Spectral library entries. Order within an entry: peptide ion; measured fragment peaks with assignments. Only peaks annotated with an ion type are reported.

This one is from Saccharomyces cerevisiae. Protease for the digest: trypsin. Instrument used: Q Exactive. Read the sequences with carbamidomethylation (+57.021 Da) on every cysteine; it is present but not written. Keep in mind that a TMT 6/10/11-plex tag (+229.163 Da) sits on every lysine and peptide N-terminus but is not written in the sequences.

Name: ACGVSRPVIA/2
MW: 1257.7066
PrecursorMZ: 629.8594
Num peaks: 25
112.087 12 Imm-R-NH3
203.139 14 y2
230.171 100 tag ion
273.213 20 a1
301.208 22 b1
310.213 6 int PVI
317.128 9 int CGV
399.261 11 y4
430.735 33 b6++
433.244 8 a2
461.239 13 b2
470.748 14 b7-NH3++
518.261 31 b3
528.796 15 b8++
538.334 7 y5-NH3
585.338 8 b9++
589.334 20 a4
617.329 65 b4
620.856 10 parent-H2O++
642.395 6 y6
704.362 20 b5
798.484 18 y8
843.436 75 b6-NH3
958.516 34 y9
1039.558 18 b8-NH3
Probability correct: 99%

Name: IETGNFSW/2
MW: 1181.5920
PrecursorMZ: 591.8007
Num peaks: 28
120.081 100 Imm-F
159.092 25 Imm-W
172.071 3 int GN
187.087 3 y1-H2O
205.098 37 y1
207.113 3 int FS-CO
217.098 4 int FS-H2O
230.171 55 tag ion
235.108 2 int FS
274.120 4 y2-H2O
292.130 18 y2
315.260 17 a1
343.255 26 b1
444.303 7 a2
472.298 30 b2
545.352 5 a3
555.336 5 b3-H2O
573.346 18 b3
602.372 2 a4
612.356 4 b4-H2O
630.368 37 b4
716.416 36 a5
744.411 85 b5
863.484 18 a6
891.479 8 b6
950.516 4 a7
960.501 2 b7-H2O
978.512 3 b7
Probability correct: 99%

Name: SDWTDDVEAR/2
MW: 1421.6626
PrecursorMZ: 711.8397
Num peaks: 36
112.087 7 Imm-R-NH3
158.093 21 y1-NH3
159.092 6 Imm-W
175.119 56 y1
187.108 5 int DV-CO
201.087 7 int EA
215.103 3 int DV
229.119 5 int VE
229.130 16 y2-NH3
230.171 41 tag ion
246.157 84 y2
289.208 8 a1
302.114 3 int DW
317.203 12 b1
332.109 6 int TDD
358.173 4 y3-NH3
375.200 5 y3
432.230 57 b2
474.268 54 y4
518.188 3 int DWTD
589.295 37 y5
590.310 5 a3
618.310 17 b3
702.835 4 parent-H2O++
704.322 5 y6
719.357 9 b4
805.370 9 y7
834.384 29 b5
931.401 6 b6-H2O
949.411 100 b6
991.450 40 y8
1020.485 3 a7
1048.479 16 b7
1106.478 6 y9
1149.529 4 a8
1177.523 14 b8
Probability correct: 99%

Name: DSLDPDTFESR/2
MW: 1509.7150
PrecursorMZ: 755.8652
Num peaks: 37
112.087 4 Imm-R-NH3
120.081 22 Imm-F
158.093 9 y1-NH3
175.119 24 y1
185.093 3 int DP-CO
213.088 8 int DP
221.129 4 int TF-CO
230.171 45 tag ion
245.125 8 y2-NH3
249.125 6 int TF
262.152 34 y2
277.119 3 int FE
296.125 6 int PDT-H2O
314.136 8 int PDT
328.114 3 int DPD
345.198 21 b1
404.235 6 a2
432.230 15 b2
461.204 4 int PDTF
517.320 10 a3
538.264 3 y4
545.314 11 b3
621.300 5 y5-H2O
639.311 47 y5
642.333 2 b4-H2O
660.342 100 b4
737.312 3 y6-NH3
746.861 3 parent-H2O++
833.378 5 y7-H2O
834.365 6 y7-NH3
851.391 94 y7
872.421 24 b6
955.461 4 b7-H2O
966.422 3 y8
973.471 8 b7
1102.530 3 b8-H2O
1166.533 7 y10
Probability correct: 99%

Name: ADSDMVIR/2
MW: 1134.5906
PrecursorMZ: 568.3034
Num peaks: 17
112.087 10 Imm-R-NH3
158.093 30 y1-NH3
175.119 100 y1
230.171 97 tag ion
271.177 9 y2-NH3
273.213 15 a1
288.203 7 y2
301.208 19 b1
388.239 7 a2
503.267 24 b3
518.313 39 y4
618.294 43 b4
633.340 24 y5
820.406 9 a6
830.395 12 b6-H2O
835.394 13 y7
848.405 19 b6
Probability correct: 90%
Other contenders: ASDDMVIR (5%)